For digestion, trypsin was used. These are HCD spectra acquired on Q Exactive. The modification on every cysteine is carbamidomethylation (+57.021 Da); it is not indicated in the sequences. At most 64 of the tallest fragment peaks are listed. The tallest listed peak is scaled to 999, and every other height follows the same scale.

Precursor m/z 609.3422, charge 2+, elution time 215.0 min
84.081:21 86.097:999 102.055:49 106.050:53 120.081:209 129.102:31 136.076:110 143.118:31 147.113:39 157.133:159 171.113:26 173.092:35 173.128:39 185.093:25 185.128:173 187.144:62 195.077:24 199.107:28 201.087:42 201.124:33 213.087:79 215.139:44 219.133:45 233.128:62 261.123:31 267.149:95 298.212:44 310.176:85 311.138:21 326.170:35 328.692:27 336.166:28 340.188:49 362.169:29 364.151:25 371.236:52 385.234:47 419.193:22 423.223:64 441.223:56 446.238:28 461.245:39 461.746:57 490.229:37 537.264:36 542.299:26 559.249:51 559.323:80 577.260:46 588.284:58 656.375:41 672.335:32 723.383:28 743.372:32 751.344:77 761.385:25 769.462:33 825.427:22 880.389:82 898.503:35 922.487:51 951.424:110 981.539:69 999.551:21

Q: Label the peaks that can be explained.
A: y1+ +S = 106.050 | y2+ +I = 219.133 | b2+ +IA = 185.128 | b3+ +L = 298.212 | b5+ +FN = 559.323 | b6+ +P = 656.375 | b7+ +I = 769.462 | b8+ +E = 898.503 | b9+ +T = 999.551 | y2-H2O+ = 201.124 | b5-NH3+ = 542.299 | b9-H2O+ = 981.539 | a2+ = 157.133 | internal-TI-CO = 187.144 | internal-TI = 215.139 | internal-PIE = 340.188 | internal-ALFN = 446.238 | L/I immonium = 86.097 | E immonium = 102.055 | F immonium = 120.081

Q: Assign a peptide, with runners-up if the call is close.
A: IALFNPIETIS, 99%

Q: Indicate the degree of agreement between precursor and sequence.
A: Calc. m/z 609.3424, error -0.4 ppm.